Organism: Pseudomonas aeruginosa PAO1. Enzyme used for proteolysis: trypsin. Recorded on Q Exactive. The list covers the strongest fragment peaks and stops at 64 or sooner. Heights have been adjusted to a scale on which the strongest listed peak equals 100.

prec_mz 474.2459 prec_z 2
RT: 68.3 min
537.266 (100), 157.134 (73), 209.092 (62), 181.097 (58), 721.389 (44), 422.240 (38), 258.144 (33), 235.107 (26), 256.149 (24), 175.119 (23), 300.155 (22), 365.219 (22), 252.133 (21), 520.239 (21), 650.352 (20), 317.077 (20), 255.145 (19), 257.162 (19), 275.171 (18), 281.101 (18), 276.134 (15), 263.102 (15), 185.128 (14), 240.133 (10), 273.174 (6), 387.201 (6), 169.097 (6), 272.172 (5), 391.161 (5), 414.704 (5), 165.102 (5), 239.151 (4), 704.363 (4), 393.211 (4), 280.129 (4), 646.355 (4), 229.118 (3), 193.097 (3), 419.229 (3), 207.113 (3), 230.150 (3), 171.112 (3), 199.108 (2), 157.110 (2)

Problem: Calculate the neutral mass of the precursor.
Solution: In daltons, 946.477, from (m/z − 1.00728) × 2.

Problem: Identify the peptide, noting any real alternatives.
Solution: {"EPAIDFQK": 0.99}

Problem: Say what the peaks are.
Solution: AI-CO internal at 157.134 | PA internal at 169.097 | AI internal at 185.128 | a2 at 199.108 | b2-H2O at 209.092 | ID internal at 229.118 | DF-CO internal at 235.107 | y2-H2O at 257.162 | y2-NH3 at 258.144 | DF internal at 263.102 | y2 at 275.171 | FQ internal at 276.134 | b3-H2O at 280.129 | AID internal at 300.155 | DFQ internal at 391.161 | b4-H2O at 393.211 | y3 at 422.240 | y4-NH3 at 520.239 | y4 at 537.266 | y5 at 650.352 | y6-NH3 at 704.363 | y6 at 721.389

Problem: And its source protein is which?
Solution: Adenylosuccinate synthetase (purA, Q9HUM6), residues 179 to 186.

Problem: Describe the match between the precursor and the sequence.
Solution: Expected m/z 474.2453; deviation +1.3 ppm.